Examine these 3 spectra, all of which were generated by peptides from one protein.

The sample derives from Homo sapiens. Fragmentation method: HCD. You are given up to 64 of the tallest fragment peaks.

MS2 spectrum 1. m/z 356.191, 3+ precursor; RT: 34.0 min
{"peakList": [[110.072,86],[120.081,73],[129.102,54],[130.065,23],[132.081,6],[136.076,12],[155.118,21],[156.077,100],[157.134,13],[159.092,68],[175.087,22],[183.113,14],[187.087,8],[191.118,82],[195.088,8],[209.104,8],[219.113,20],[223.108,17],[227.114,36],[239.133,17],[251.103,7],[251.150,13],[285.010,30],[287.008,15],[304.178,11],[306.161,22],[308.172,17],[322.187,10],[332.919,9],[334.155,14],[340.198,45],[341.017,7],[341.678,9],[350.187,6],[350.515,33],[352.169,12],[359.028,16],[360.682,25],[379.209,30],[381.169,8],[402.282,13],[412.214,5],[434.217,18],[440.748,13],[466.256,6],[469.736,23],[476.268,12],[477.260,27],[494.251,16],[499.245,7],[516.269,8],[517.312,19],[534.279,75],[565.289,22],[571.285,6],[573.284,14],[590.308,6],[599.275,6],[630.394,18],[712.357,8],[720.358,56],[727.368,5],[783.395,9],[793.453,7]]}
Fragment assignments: 156.077 y1, 227.114 y2, 340.198 y3, 477.260 y4, 239.133 y4^2, 534.279 y5, 720.358 y6, 360.682 y6^2, 434.217 y7^2, 469.736 y8^2, 590.308 b5, 727.368 b6, 209.104 y2-H2O, 322.187 y3-H2O, 183.113 b2-NH3, 573.284 b5-NH3, 412.214 b7-NH3^2, 350.187 p-H2O^3, 350.515 p-NH3^3, 191.118 int. AF-CO, 195.088 int. GH, 219.113 int. AF, 251.150 int. HL, 306.161 int. FW-CO, 308.172 int. GHL, 334.155 int. FW, 379.209 int. GHLA, 381.169 int. WGH, 494.251 int. WGHL, 110.072 immonium H, 120.081 immonium F, 159.092 immonium W
Best candidate: KAFWGHLAH
Match confidence: near certain
Other contenders: nothing close

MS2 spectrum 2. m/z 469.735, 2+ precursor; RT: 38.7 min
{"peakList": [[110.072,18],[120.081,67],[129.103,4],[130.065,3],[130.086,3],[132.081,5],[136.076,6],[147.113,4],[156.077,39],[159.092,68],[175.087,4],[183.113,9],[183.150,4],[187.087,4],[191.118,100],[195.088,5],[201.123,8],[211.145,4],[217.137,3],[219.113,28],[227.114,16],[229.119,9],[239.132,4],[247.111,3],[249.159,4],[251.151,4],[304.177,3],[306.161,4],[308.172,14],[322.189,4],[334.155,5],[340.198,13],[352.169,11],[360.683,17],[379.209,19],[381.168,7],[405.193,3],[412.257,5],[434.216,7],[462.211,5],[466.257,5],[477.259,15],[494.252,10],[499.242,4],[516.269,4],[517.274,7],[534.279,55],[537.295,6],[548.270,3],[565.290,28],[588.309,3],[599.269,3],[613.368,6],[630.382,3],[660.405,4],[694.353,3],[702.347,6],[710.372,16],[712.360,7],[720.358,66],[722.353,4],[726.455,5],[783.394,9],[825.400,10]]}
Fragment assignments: 156.077 y1, 227.114 y2, 340.198 y3, 477.259 y4, 239.132 y4^2, 534.279 y5, 720.358 y6, 360.683 y6^2, 434.216 y7^2, 219.113 b2, 405.193 b3, 462.211 b4, 599.269 b5, 712.360 b6, 783.394 b7, 322.189 y3-H2O, 694.353 b6-H2O, 191.118 a2, 195.088 int. GH, 251.151 int. HL, 306.161 int. FW-CO, 308.172 int. GHL, 334.155 int. FW, 379.209 int. GHLA, 381.168 int. WGH, 494.252 int. WGHL, 110.072 immonium H, 120.081 immonium F, 159.092 immonium W
Best candidate: AFWGHLAH
Match confidence: near certain
Other contenders: nothing close

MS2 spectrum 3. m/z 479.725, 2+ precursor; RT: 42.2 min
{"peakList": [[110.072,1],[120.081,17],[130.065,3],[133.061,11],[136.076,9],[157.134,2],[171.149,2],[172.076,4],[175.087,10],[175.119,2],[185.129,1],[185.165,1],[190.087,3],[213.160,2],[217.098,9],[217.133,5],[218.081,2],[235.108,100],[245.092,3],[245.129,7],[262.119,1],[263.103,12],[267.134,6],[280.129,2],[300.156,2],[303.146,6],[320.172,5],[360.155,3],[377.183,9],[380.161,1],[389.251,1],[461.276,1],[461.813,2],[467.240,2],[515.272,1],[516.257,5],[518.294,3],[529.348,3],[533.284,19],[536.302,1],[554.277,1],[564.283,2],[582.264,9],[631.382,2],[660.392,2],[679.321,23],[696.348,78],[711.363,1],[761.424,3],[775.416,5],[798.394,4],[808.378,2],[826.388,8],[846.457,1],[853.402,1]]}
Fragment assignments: 133.061 y1, 280.129 y2, 377.183 y3, 533.284 y4, 696.348 y5, 263.103 b2, 582.264 b4, 679.321 b5, 826.388 b6, 262.119 y2-H2O, 360.155 y3-NH3, 515.272 y4-H2O, 516.257 y4-NH3, 245.092 b2-H2O, 808.378 b6-H2O, 235.108 a2, 798.394 a6, 217.133 int. PF-CO, 245.129 int. PF, 320.172 int. YR, 467.240 int. FYR, 120.081 immonium F, 136.076 immonium Y
Best candidate: DFYRPFN
Match confidence: near certain
Other contenders: nothing close

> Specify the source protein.
Carbohydrate sulfotransferase 15 (CHST15, Q7LFX5).

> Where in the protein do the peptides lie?
KAFWGHLAH (234-242), AFWGHLAH (235-242), DFYRPFN (538-544).

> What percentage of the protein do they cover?
Coverage by residue: 16 of 561 (3%).